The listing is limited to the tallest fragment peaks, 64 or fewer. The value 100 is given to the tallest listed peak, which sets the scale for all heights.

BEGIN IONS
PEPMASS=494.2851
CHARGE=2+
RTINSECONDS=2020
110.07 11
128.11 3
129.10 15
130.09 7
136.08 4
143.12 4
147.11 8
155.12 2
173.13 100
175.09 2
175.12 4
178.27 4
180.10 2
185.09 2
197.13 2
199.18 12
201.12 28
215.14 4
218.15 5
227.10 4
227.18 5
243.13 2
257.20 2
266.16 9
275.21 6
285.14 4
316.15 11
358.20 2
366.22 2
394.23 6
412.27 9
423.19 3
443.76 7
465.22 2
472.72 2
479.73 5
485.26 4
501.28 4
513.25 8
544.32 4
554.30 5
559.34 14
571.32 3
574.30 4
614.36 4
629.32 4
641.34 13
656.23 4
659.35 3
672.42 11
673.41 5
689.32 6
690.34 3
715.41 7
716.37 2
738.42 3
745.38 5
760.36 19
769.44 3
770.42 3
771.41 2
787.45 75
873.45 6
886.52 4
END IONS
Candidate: TVDIFHKK (confidence 0.99)
Calculated mass: 986.5549 Da | Intensity explained: 64% | Cleavages seen: 7 of 7 | Protein's organism: Homo sapiens | Measured neutral mass: 986.556 Da | Residues whose order the peaks leave open: none
Peak identities: imm H = 110.07; y1-H2O = 129.10; y1-NH3 = 130.09; y1 = 147.11; a2 = 173.13; b2 = 201.12; y2-H2O = 257.20; internal HK = 266.16; y2 = 275.21; internal FH = 285.14; b3 = 316.15; y6++ = 394.23; y3 = 412.27; y7++ = 443.76; internal DIFH = 513.25; y4 = 559.34; y5 = 672.42; y6-H2O = 769.44; y6-NH3 = 770.42; y6 = 787.45; y7 = 886.52

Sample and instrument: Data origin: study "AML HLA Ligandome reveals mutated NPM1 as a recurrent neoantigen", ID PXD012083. Species of origin: Homo sapiens. The study profiles HLA class I and class II (HLA-DR) ligandomes of primary acute myeloid leukemia tumor samples and two AML cell lines to look for endogenous neoantigens from recurrent shared mutations such as NPM1. Thirteen patient PBMC samples were each measured three times with complementary acquisition methods on an Orbitrap Elite, and the cell lines were measured on a Fusion Lumos. Was there a digestion step? No, the peptides were measured without protease treatment. Fragmentation type: HCD.